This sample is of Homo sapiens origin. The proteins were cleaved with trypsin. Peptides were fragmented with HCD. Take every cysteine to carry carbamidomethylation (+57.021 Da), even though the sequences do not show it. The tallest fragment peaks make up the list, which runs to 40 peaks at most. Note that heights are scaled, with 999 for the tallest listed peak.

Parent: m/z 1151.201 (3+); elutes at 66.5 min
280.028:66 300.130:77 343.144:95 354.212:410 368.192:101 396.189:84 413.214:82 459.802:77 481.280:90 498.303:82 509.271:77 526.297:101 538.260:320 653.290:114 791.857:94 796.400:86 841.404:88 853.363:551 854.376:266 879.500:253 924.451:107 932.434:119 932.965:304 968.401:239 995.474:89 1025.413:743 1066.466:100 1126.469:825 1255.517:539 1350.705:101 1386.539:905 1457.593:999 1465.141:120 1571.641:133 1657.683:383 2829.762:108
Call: ILGGNAPQKPSSAEGNCLSIAMETGDAEDEYAR
Reliability: very likely, 90%
Modified residues: only the fixed ones
Formula: C142H227N41O55S2
Matched intensity: 80%
Bond coverage: 14 of 32
What each peak is: 538.260 = y4; 653.290 = y5; 853.363 = y7; 968.401 = y8; 1025.413 = y9; 1126.469 = y10; 1255.517 = y11; 1386.539 = y12; 1457.593 = y13; 1657.683 = y15; 526.297 = b6; 879.500 = b9; 1350.705 = b14; 841.404 = b17++; 509.271 = b6-NH3; 932.965 = b19-NH3++; 498.303 = a6; 300.130 = GGNA internal; 354.212 = PQK internal